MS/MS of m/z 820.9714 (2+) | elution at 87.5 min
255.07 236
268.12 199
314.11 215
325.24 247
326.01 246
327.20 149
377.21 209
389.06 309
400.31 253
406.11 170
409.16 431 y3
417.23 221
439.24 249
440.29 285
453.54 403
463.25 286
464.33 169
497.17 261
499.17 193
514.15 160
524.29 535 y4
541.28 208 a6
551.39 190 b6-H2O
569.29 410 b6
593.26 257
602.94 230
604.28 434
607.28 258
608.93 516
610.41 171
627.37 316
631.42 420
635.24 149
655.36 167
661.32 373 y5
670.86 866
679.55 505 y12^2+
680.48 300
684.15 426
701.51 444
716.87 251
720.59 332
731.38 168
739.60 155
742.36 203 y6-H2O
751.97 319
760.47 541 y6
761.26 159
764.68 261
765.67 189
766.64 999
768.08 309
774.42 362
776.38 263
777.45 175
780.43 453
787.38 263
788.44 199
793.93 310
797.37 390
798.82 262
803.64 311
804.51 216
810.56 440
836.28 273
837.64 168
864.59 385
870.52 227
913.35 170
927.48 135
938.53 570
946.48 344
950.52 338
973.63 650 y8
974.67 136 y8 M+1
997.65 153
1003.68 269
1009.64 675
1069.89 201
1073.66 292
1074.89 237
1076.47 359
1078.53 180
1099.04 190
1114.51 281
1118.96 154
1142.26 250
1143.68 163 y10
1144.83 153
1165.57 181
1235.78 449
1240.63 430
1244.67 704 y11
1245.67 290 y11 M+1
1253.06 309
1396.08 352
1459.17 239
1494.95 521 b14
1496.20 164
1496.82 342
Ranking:
1. LAVLTAVNVVHDYVK [confident, 99%]
Modifications: none | Molecular formula: C76H125N19O21 | Theoretical neutral mass: 1639.9297 Da | Bond coverage: 10 of 14 | Protein: Cell division protein ZapA (zapA, P94542) | Location: 55-69 | Precursor neutral mass: 1639.928 Da | Residues the ladder does not order: L1-V3, N8-V9, Y13-V14

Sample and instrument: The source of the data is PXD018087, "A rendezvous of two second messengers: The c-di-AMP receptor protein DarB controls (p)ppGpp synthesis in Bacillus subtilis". Species of origin: Bacillus subtilis subsp. subtilis str. 168. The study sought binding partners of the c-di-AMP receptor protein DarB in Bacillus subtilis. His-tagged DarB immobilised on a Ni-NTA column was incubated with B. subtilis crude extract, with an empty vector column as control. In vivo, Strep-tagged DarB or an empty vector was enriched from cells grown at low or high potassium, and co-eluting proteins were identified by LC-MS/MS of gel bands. Conditions of this sample: strain: 168; material: affinity pull-down eluate; extract: SDS-PAGE gel band, in-gel trypsin digest. Digestion enzyme: trypsin. MS/MS fragmentation: CID. The fragment scans are low resolution (about ±0.5 m/z).